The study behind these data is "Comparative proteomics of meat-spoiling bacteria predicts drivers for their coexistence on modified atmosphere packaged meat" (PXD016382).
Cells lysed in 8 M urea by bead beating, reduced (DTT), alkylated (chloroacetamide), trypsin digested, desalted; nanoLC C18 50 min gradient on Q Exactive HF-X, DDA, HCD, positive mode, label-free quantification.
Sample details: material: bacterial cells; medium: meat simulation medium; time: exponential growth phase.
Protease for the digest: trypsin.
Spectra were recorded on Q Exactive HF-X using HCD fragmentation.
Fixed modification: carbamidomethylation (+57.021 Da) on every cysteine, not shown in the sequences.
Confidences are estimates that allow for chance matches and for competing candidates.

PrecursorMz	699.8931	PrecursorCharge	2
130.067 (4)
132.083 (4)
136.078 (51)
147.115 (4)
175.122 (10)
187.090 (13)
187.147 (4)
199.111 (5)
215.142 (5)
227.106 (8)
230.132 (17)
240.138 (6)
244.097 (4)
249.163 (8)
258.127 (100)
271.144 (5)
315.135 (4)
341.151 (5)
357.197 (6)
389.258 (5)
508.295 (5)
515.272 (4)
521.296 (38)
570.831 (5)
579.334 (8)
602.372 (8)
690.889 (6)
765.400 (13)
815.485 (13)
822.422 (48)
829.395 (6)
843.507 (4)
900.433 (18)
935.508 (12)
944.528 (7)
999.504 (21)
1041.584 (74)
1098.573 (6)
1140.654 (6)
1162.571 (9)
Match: AWVPENVNVTIR isolated at M+1
Reliability: 0.90
Modifications: none
Cleavages seen: 7 of 11
Precursor neutral mass: 1397.772 Da (M+1 peak)
Order taken from the database: A1-W2, N6-V7, N8-V9, T10-I11
Peak assignments: 175.122 = y1, 187.147 = int(TI-CO), 199.111 = int(PE-CO), 215.142 = int(TI), 227.106 = int(PE), 230.132 = a2, 244.097 = int(EN), 258.127 = b2, 341.151 = int(PEN), 357.197 = b3, 389.258 = y3, 521.296 = y9²⁺, 570.831 = y10²⁺, 602.372 = y5, 815.485 = y7, 944.528 = y8, 1041.584 = y9, 1140.654 = y10
Apparently also in the isolation window: TAIHYGADAVYIGGEAYGLR, 3+, precursor 699.70. Ions: 508.295 = y4, 579.334 = y5, 765.400 = y7, 822.422 = y8, 829.395 = b8, 900.433 = b9, 935.508 = y9, 999.504 = b10, 1098.573 = y10, 1162.571 = b11